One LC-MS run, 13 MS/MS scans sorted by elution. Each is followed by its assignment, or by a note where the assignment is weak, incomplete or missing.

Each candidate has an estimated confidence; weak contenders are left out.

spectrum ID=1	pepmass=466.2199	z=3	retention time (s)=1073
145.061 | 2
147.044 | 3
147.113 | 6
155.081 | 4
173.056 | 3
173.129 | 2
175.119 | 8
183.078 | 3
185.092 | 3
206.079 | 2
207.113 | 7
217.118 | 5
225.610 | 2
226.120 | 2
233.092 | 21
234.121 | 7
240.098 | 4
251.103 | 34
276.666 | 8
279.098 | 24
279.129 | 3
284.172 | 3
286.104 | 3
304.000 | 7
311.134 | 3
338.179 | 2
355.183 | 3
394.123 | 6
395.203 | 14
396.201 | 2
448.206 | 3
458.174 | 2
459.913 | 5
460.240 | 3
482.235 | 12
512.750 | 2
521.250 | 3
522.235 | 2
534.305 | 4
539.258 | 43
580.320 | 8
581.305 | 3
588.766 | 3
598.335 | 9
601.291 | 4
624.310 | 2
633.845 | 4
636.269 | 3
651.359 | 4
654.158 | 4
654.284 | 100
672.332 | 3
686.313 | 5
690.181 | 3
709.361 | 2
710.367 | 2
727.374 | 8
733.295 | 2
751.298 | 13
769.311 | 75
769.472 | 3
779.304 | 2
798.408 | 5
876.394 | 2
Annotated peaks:
147.11,y1
601.29,y5
672.33,y6
512.75,y9^2
173.06,b2
876.39,b9-NH3
145.06,a2
Best hit: GDSLNTHAPDNQK
Certainty: probable, 90%
Precursor mass error: +0.0 ppm; Protein: non-specific serine/threonine protein kinase (VRK2, F1N6T1)

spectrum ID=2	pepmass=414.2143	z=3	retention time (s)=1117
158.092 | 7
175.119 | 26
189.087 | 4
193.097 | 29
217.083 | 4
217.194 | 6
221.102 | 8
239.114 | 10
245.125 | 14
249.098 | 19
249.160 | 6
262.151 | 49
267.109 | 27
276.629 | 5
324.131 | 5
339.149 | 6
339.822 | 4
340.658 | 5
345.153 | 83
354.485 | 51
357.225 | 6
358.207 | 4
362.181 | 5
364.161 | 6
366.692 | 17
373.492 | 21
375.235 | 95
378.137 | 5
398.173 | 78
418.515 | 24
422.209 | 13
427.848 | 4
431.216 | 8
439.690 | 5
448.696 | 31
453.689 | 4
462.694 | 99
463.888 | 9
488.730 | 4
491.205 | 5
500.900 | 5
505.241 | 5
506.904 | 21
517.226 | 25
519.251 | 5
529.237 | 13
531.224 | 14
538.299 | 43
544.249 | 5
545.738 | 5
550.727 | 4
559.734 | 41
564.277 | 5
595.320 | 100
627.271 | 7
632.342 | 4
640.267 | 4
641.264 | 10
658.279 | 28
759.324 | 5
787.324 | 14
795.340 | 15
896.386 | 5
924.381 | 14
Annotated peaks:
175.12,y1
519.25,y4
632.34,y5
564.28,y9^2
158.09,y1-NH3
505.24,y8-NH3^2
Best hit: LTQEHIESQR
Certainty: favoured, 75%

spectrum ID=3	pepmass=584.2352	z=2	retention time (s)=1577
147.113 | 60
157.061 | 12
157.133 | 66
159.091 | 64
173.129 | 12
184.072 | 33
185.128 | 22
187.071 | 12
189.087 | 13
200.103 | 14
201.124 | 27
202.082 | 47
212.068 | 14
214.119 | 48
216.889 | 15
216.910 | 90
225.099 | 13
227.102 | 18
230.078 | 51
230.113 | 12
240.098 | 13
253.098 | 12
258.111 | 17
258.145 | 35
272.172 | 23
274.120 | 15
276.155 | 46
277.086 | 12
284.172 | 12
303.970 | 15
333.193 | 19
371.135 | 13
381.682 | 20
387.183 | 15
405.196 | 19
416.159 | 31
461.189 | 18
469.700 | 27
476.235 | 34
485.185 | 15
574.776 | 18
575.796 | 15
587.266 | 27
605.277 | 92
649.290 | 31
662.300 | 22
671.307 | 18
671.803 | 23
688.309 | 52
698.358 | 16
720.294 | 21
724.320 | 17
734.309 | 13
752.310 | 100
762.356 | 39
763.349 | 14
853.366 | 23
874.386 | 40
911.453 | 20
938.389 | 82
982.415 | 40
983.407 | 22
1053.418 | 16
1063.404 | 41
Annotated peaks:
147.11,y1
276.16,y2
405.20,y3
476.24,y4
605.28,y5
752.31,y6
938.39,y7
469.70,y7^2
1053.42,y8
230.08,b2
416.16,b3
258.15,y2-H2O
387.18,y3-H2O
587.27,y5-H2O
734.31,y6-H2O
461.19,y7-NH3^2
212.07,b2-H2O
202.08,a2
277.09,int. M[+15.9949]E
159.09,imm(W)
Best hit: NDWM[+15.9949]EAEEK
Certainty: secure, 99%
Precursor mass error: +0.7 ppm

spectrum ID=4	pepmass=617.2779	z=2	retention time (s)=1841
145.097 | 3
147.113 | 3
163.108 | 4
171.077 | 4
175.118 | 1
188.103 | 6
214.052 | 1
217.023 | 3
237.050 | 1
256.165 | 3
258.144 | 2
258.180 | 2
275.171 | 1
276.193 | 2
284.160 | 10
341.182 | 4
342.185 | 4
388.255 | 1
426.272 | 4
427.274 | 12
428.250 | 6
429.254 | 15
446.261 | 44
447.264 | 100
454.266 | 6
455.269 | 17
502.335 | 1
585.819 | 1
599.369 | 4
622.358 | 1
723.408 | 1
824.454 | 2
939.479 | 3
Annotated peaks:
147.11,y1
275.17,y2
388.26,y3
622.36,y5
723.41,y6
824.45,y7
939.48,y8
258.14,y2-NH3
Best hit: M[+15.9949]M[+15.9949]DTTAYLQK
Certainty: probable, 90%
Precursor mass error: -0.4 ppm; Protein: UDP-glucose ceramide glucosyltransferase-like 1 (UGGT2, A0AAA9RVW3)

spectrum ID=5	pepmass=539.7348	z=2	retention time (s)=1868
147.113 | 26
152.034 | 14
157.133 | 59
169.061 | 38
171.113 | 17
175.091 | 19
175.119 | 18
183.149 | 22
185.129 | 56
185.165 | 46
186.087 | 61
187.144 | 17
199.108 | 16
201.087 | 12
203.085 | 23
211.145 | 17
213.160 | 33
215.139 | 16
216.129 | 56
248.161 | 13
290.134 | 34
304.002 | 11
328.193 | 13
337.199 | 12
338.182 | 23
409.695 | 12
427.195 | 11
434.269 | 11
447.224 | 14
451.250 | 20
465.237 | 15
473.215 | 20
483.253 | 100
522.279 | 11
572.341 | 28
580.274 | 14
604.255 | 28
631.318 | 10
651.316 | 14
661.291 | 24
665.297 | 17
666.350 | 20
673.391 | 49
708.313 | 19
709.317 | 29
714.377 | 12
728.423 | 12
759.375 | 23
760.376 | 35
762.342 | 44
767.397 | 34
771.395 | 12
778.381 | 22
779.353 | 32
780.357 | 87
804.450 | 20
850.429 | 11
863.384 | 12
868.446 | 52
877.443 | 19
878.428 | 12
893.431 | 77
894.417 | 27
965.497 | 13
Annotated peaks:
290.13,y3
427.20,y4
661.29,y6
762.34,y7
186.09,b2
169.06,b2-NH3
Best hit: GQMTSFHPSS
Certainty: probable, 90%
Precursor mass error: +0.1 ppm; Protein: Ethanolamine kinase (CHKB, A0A3Q1MPV1)

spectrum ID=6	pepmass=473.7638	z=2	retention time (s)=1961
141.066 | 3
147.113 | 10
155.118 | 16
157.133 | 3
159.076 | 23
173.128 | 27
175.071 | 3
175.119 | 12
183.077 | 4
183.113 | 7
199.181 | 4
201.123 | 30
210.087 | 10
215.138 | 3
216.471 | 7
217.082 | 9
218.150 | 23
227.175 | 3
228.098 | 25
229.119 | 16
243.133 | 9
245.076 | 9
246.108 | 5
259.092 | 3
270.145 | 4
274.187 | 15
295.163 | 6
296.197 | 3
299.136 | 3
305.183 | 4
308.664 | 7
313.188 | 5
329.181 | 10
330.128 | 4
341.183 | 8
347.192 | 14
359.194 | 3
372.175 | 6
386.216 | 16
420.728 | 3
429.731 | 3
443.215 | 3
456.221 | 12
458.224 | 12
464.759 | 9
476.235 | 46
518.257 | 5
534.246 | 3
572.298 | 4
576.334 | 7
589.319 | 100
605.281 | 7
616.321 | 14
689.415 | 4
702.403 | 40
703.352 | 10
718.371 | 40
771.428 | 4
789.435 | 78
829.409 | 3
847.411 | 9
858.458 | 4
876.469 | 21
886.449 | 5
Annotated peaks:
147.11,y1
305.18,y3
576.33,y6
689.42,y7
201.12,y4-NH3^2
464.76,parent-H2O^2
Best hit: QELGTLTGK
Certainty: probable, 90%
Precursor mass error: -0.1 ppm; Protein: Optineurin (OPTN, Q3ZC32)
Likely co-fragmented peptide: ASSLIEEAK (2+), giving b2 159.08, y2 218.15, b3 246.11, y3 347.19, b4 359.19, y4 476.24, y5 589.32, y6 702.40, y7 789.44, y8 876.47

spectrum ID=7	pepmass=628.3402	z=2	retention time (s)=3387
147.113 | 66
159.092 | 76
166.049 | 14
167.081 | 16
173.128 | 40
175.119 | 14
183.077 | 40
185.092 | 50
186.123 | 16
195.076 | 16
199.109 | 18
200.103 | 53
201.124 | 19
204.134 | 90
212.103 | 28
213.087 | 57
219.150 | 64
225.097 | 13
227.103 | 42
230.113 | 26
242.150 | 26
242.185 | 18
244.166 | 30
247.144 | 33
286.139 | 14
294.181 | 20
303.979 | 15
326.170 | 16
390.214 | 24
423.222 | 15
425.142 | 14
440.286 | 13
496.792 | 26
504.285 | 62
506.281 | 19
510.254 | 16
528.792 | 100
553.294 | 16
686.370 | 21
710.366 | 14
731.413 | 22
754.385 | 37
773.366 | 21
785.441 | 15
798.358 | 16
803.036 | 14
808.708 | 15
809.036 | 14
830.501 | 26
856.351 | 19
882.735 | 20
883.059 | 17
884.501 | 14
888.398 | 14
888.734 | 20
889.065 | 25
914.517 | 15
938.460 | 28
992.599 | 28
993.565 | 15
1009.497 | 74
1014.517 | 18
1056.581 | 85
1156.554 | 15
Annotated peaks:
147.11,y1
504.29,y4
731.41,y6
1056.58,y9
528.79,y9^2
200.10,b2
440.29,y4-CH4SO
496.79,y9-CH4SO^2
183.08,b2-NH3
326.17,int. PEV
553.29,int. PEVNL
Best hit: AQPEVNLPLM[+15.9949]K
Certainty: probable, 90%
Precursor mass error: +1.3 ppm; Protein: Nesprin-2 (SYNE2, F1MF78)
Likely co-fragmented peptide: VFANNSLSFEK (2+), giving b2 247.14, y3 423.22, y4 510.25, y8 938.46, y9 1009.50

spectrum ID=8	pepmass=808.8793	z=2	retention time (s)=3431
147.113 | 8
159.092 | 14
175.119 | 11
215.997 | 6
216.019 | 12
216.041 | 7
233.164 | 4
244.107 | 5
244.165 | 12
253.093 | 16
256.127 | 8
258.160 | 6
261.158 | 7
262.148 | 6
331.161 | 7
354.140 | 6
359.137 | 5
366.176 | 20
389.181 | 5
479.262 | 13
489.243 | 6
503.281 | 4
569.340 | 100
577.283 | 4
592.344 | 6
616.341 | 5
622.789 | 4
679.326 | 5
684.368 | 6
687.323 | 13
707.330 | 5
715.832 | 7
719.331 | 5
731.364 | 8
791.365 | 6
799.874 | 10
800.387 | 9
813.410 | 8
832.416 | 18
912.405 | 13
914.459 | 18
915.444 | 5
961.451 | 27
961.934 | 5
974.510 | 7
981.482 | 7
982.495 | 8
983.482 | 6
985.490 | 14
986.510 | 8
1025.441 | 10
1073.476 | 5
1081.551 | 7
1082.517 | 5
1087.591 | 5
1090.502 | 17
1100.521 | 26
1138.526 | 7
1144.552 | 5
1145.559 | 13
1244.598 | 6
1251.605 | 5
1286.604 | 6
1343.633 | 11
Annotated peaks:
175.12,y1
262.15,y2
569.34,y5
684.37,y6
813.41,y7
914.46,y8
985.49,y9
1100.52,y10
1286.60,y11
1343.63,y12
331.16,b4
1082.52,y10-H2O
256.13,b3-H2O
799.87,parent-H2O^2
359.14,int. GWD
159.09,imm(W)
Best hit: SSVGWDATEDPPISR
Certainty: secure, 99%
Precursor mass error: -2.3 ppm; Protein: Rho GTPase activating protein 25 (ARHGAP25, F6R1C7)

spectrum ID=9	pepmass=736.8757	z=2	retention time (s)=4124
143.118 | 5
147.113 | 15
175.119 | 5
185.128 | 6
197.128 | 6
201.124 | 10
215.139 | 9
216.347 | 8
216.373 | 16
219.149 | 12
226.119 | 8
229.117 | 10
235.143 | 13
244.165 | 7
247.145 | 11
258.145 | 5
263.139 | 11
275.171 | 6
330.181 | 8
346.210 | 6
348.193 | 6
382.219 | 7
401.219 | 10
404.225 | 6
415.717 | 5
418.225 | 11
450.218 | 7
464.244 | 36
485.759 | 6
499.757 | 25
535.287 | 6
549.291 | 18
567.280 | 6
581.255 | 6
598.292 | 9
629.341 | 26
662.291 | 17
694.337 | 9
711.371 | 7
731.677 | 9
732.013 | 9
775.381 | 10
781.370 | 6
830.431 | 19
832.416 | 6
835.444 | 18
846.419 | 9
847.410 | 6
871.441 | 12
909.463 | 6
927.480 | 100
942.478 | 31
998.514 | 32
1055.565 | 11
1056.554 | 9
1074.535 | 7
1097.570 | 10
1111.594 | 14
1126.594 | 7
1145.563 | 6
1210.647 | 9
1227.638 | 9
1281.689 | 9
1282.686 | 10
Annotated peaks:
175.12,y1
662.29,y6
775.38,y7
846.42,y8
1074.54,y10
1145.56,y11
229.12,b2
1126.59,b11
598.29,y6-CH4SO
942.48,y9-NH3
201.12,a2
Best hit: EVVADLALPM[+15.9949]ADGR
Certainty: probable, 90%
Precursor mass error: +1.9 ppm; Protein: Prostacyclin synthase (PTGIS, Q29626)

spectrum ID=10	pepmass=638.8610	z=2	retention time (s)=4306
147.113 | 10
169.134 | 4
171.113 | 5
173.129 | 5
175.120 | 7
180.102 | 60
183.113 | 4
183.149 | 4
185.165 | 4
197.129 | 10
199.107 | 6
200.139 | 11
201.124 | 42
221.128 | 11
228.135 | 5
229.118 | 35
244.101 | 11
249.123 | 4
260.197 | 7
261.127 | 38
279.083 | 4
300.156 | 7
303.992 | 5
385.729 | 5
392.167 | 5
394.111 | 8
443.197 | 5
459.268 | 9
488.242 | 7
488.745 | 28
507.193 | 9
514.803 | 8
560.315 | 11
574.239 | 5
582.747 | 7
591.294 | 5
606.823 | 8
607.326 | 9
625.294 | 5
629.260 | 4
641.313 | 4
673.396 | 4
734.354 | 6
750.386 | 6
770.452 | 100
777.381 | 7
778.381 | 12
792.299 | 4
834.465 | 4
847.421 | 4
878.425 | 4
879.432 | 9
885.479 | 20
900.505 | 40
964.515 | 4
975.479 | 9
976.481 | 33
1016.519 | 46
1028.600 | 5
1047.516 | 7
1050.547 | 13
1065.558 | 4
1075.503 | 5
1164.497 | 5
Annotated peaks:
147.11,y1
260.20,y2
900.51,y8
1028.60,y9
514.80,y9^2
249.12,b2
885.48,b8-NH3
221.13,a2
Best hit: TFKPIDLSDLK
Certainty: probable, 90%
Precursor mass error: -0.0 ppm
Likely co-fragmented peptide: DLAPTWEDLSK (2+), giving b2 229.12, b3 300.16, y6 777.38, y7 878.43, y8 975.48

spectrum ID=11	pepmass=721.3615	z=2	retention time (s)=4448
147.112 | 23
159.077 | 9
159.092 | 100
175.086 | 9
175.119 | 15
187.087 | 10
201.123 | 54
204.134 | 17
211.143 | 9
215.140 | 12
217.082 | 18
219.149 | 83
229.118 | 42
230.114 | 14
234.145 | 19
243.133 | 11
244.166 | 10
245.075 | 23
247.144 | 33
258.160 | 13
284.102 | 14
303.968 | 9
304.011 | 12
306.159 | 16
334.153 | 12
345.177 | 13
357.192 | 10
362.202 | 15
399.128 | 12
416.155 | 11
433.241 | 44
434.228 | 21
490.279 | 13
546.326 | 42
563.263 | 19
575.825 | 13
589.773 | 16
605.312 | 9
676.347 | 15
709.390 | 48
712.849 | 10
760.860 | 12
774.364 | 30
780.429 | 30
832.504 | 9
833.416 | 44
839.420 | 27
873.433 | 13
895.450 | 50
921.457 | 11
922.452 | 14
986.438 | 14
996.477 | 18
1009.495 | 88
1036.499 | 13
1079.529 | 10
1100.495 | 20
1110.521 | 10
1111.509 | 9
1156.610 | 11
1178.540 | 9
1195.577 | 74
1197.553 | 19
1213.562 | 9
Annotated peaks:
147.11,y1
234.15,y2
362.20,y3
433.24,y4
546.33,y5
709.39,y6
780.43,y7
895.45,y8
1195.58,y10
247.14,b2
345.18,y3-NH3
1178.54,y10-NH3
589.77,y10-NH3^2
219.15,a2
712.85,parent-NH3^2
334.15,int. FW
416.16,int. WND
159.09,imm(W)
Best hit: VFWNDAYLAQSK
Certainty: secure, 99%
Precursor mass error: +3.2 ppm
Likely co-fragmented peptide: DESNYLDDALMR (2+), giving y1 175.12, b2 245.08, y2 306.16, y4 490.28, y5 605.31, y7 833.42, y8 996.48, y9 1110.52, y10 1197.55

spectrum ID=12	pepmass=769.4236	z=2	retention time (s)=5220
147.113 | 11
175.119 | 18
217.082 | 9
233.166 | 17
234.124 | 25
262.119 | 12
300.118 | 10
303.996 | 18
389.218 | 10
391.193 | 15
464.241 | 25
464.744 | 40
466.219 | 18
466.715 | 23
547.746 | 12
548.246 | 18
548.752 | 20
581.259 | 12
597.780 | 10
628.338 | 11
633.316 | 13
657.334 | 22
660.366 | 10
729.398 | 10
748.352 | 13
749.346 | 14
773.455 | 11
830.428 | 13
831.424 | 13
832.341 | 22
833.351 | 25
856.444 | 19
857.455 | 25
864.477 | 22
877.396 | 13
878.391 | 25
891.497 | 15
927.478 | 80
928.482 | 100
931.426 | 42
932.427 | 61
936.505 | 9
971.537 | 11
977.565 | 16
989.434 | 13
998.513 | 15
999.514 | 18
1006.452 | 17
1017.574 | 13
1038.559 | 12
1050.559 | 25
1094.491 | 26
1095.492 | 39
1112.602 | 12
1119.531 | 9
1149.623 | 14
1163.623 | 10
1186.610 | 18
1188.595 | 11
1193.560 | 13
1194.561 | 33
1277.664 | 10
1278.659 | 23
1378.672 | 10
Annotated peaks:
175.12,y1
660.37,y6
773.46,y7
936.51,y8
1050.56,y9
1149.62,y10
389.22,b3
233.17,a2
Best hit: FIQVNYLESGIVR
Certainty: probable, 90%
Precursor mass error: +1.7 ppm; Protein: Myosin IXB (MYO9B, E1BNV7)

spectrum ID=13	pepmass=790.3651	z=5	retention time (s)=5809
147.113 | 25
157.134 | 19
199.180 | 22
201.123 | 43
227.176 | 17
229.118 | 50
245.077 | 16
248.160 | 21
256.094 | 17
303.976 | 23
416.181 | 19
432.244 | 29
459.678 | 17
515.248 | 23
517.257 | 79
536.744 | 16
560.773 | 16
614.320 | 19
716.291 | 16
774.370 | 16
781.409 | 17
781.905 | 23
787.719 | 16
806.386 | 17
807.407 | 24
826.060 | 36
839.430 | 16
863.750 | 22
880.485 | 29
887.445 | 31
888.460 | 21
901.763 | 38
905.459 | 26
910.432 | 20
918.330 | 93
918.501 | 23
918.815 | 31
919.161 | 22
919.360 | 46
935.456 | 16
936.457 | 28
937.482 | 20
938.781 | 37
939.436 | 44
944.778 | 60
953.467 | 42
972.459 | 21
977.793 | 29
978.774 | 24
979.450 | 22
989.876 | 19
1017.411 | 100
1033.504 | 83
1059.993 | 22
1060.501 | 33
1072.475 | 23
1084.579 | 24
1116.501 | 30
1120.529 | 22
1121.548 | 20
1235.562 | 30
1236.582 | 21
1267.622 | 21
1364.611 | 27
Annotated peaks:
147.11,y1
432.24,y4
806.39,y7
1072.48,y9
536.74,y9^2
1059.99,y18^2
787.72,y20^3
826.06,y21^3
863.75,y22^3
901.76,y23^3
944.78,y24^3
977.79,y25^3
1235.56,y32^3
716.29,b6
918.33,b8
459.68,b8^2
1017.41,b9
1116.50,b10
1060.50,y18^2 iso1
Best hit: KDDNNESDVVENLDEIYHTGTFVQIHEMQDLGDK
Certainty: probable, 90%
Precursor mass error: +2.2 ppm; Protein: Lon protease homolog, mitochondrial (LONP1, Q59HJ6)

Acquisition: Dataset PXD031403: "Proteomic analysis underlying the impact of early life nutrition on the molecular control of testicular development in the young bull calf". This sample is of Bos taurus origin. Testis tissue homogenized, digested with PreOmics iST kit; label-free DDA on Q Exactive HF-X with M-Class UPLC, C18 column, 85 min gradient. The sample: material: testes parenchyma. Protease for the digest: trypsin. Fragmentation technique: HCD.